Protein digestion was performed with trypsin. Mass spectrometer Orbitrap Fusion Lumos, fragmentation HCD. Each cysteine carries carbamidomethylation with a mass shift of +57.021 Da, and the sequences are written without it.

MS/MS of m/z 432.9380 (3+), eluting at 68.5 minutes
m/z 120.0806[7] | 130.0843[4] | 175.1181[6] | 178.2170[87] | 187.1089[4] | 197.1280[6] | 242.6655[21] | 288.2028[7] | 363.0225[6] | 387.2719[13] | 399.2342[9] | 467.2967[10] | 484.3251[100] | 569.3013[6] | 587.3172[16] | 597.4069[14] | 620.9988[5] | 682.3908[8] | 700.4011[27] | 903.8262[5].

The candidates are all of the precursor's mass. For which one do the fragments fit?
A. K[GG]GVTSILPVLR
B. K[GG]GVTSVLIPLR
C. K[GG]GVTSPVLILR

Best fit: A

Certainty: confident, 99%
Fragment annotation:
484.3251	y4
700.4011	b6
242.6655	y4²⁺
587.3172	b5
597.4069	y5
387.2719	y3
467.2967	y4-NH3
399.2342	b3
682.3908	b6-H2O
288.2028	y2
197.1280	internal PV
175.1181	y1
569.3013	b5-H2O